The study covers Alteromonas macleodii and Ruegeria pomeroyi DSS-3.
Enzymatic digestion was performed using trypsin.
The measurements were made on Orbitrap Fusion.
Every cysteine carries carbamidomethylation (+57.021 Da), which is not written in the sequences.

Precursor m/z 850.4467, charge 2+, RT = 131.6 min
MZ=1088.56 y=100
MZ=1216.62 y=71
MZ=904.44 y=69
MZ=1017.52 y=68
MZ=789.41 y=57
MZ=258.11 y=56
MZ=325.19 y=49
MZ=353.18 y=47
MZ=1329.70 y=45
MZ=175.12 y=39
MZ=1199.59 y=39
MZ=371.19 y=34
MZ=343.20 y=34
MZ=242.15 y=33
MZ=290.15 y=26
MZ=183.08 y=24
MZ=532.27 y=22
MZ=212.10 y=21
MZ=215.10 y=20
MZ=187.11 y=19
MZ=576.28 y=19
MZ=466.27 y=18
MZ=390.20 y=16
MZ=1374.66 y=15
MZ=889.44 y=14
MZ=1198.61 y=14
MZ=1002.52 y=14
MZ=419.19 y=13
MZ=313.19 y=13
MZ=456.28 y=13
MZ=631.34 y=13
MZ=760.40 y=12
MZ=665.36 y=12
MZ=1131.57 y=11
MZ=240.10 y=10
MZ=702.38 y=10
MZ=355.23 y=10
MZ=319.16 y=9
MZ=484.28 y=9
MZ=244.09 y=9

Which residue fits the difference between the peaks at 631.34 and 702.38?
The spacing comes out at 71.04. That corresponds to alanine (A), residue mass 71.04.

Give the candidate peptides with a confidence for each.
EAGLLQAIDSAVLEDR
Confidence in the match: 99%

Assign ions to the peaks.
175.12 = y(1); 183.08 = b(2)-H2O; 240.10 = b(3)-H2O; 242.15 = internal-LQ; 258.11 = b(3); 290.15 = y(2); 313.19 = internal-LQA; 343.20 = a(4); 353.18 = b(4)-H2O; 355.23 = internal-LLQ; 371.19 = b(4); 419.19 = y(3); 456.28 = a(5); 466.27 = b(5)-H2O; 484.28 = b(5); 532.27 = y(4); 631.34 = y(5); 702.38 = y(6); 789.41 = y(7); 904.44 = y(8); 1017.52 = y(9); 1088.56 = y(10); 1198.61 = y(11)-H2O; 1199.59 = y(11)-NH3; 1216.62 = y(11); 1329.70 = y(12)

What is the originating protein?
Ferric iron ABC transporter, periplasmic ferric iron-binding protein (SPO3287, Q5LNC5, Ruegeria pomeroyi), residues 102 to 117.

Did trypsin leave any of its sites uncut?
No site was missed.